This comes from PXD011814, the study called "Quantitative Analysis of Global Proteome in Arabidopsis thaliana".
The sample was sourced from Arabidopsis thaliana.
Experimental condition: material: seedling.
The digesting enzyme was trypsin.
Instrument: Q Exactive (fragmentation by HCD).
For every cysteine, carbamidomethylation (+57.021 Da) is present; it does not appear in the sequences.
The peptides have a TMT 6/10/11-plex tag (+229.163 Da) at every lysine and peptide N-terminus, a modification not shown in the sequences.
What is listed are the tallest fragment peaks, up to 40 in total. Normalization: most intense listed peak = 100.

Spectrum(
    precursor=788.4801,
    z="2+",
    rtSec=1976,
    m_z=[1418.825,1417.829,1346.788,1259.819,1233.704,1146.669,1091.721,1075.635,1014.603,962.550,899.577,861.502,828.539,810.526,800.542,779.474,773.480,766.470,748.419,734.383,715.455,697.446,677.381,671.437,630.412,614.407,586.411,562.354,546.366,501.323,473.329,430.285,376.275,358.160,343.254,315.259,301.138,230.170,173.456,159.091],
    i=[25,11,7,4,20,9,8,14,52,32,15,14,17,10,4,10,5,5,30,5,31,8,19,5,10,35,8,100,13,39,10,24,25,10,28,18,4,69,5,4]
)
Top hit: LSAITIADWK
Confidence: firm
Order not shown by the fragments: none
Matched peaks:
- immonium W, 159.091
- cleaved tag, 230.170
- a1, 315.259
- b1, 343.254
- y1, 376.275
- b2, 430.285
- a3, 473.329
- b3, 501.323
- y2, 562.354
- a4, 586.411
- b4, 614.407
- y3, 677.381
- b5-H2O, 697.446
- b5, 715.455
- y4, 748.419
- precursor-H2O++, 779.474
- a6, 800.542
- b6-H2O, 810.526
- b6, 828.539
- y5, 861.502
- b7, 899.577
- y6, 962.550
- b8, 1014.603
- y7, 1075.635
- y8, 1146.669
- y9, 1233.704